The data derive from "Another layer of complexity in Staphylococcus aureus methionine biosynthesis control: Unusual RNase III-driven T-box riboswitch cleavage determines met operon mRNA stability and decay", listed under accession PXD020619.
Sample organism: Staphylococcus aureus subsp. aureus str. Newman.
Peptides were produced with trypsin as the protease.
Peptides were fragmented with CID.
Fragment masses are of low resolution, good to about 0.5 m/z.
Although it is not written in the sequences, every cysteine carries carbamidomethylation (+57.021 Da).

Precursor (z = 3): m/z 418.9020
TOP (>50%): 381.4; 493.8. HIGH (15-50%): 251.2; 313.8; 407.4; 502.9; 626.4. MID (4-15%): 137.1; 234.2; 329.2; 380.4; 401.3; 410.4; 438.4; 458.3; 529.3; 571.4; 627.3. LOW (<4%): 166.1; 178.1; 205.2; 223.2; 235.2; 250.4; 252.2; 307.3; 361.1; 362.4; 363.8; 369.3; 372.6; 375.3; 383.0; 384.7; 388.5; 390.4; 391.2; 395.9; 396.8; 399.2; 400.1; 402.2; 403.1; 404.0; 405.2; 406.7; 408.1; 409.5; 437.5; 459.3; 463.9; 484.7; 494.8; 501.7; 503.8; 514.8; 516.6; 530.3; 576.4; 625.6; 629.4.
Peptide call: LHELK(+8)PAEGSR(+10)
Assignment confidence: 0.99
Modifications: a heavy SILAC label on K5 and a heavy SILAC label on R11; Bond coverage: 7 of 10; Observed mass: 1253.684 Da; Residues the ladder does not order: L4-K5, G9-R11
Annotated peaks: 223.2 [a2], 251.2 [b2], 313.8 [y6++], 329.2 [y3], 363.8 [b6++], 381.4 [y10+++], 438.4 [y8++], 458.3 [y4], 459.3 [y4 iso1], 463.9 [b8++], 493.8 [y9-H2O++], 502.9 [y9++], 529.3 [y5], 530.3 [y5 iso1], 571.4 [y10++], 626.4 [y6], 627.3 [y6 iso1]